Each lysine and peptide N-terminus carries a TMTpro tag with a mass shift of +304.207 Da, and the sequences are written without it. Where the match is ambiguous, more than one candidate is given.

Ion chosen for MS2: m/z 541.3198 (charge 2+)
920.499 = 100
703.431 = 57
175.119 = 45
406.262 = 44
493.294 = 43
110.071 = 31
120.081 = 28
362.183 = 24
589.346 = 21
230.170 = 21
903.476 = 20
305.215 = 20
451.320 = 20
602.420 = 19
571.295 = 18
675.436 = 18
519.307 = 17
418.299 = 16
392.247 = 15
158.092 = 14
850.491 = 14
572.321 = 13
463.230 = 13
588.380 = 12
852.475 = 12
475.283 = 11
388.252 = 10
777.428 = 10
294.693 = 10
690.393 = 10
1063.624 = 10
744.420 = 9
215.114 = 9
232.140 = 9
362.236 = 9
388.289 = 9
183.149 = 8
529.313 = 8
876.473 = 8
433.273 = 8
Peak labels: 175.119 (y1 +R); 232.140 (y2 +G); 589.346 (y5 +PLF); 690.393 (y6 +T); 392.247 (b1 +S); 493.294 (b2 +T); 703.431 (b4 +PL); 850.491 (b5 +F); 158.092 (y1-NH3); 215.114 (y2-NH3); 362.183 (y3-NH3); 572.321 (y5-NH3); 475.283 (b2-H2O); 675.436 (a4); 120.081 (immonium F); 305.215 (cleaved tag)
Candidate peptides:
* STPLFGR, probability 0.99
PTMs: only the fixed ones
Elemental formula: C43[13C]7H81N11[15N]2O13
Theoretical neutral mass: 1080.6252 Da
Mass error: -0.2 ppm
Explained intensity: 44%
Source protein: Striated muscle-specific serine/threonine-protein kinase (Speg, Q62407)
Protein positions: 2487-2493
Species: Mus musculus

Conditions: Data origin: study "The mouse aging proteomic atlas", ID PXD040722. In terms of species, the sample is from Mus musculus. The sample: strain: C57BL/6J; genotype: wild type; mixed in run: ages 6, 15, 24 and 30 months. Proteolytic enzyme: trypsin. What were the spectra measured on? Orbitrap Fusion Lumos.